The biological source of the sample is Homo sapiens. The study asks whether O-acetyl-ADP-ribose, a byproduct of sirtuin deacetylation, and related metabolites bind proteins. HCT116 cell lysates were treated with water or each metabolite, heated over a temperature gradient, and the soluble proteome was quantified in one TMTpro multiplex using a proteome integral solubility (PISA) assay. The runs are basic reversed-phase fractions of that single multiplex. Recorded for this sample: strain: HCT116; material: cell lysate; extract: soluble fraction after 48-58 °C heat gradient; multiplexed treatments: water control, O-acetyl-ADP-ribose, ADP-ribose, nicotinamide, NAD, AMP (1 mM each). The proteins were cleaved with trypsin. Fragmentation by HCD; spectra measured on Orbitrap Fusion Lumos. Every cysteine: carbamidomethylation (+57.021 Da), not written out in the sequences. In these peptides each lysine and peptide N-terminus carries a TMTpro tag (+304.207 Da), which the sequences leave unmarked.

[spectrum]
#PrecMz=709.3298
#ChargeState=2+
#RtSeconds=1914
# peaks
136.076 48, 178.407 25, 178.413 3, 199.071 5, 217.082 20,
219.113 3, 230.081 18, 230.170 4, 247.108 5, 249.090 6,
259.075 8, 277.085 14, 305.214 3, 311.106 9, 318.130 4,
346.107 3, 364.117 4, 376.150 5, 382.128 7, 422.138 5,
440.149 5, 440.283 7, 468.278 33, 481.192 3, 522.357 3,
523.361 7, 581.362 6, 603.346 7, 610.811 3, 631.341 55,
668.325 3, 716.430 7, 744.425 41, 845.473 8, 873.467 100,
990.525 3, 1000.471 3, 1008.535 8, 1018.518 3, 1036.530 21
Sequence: YYIEYM[Oxidation]ES (0.98)
Elemental formula: C59[13C]7H93N9[15N]2O21S
Calculated monoisotopic mass: 1416.6444 Da
Precursor mass error: +0.5 ppm
Share of listed intensity explained: 81%
Backbone bonds with an ion: 5 of 7
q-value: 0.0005
Observed mass: 1416.645 Da
Peptide ends: one end was not made by the enzyme
Identified fragments:
Imm-Y: 136.076
y_2-H2O: 217.082
int M[Oxidation]E-CO: 249.090
int M[Oxidation]E-H2O: 259.075
int M[Oxidation]E: 277.085
intact tag: 305.214
int YM[Oxidation]: 311.106
y_3-CH4SO: 318.130
y_3-H2O: 364.117
y_3: 382.128
int EYM[Oxidation]-H2O: 422.138
int EYM[Oxidation]: 440.149
a_1: 440.283
b_1: 468.278
y_4-CH4SO: 481.192
a_2: 603.346
b_2: 631.341
a_3: 716.430
b_3: 744.425
a_4: 845.473
b_4: 873.467
a_5: 1008.535
b_5-H2O: 1018.518
b_5: 1036.530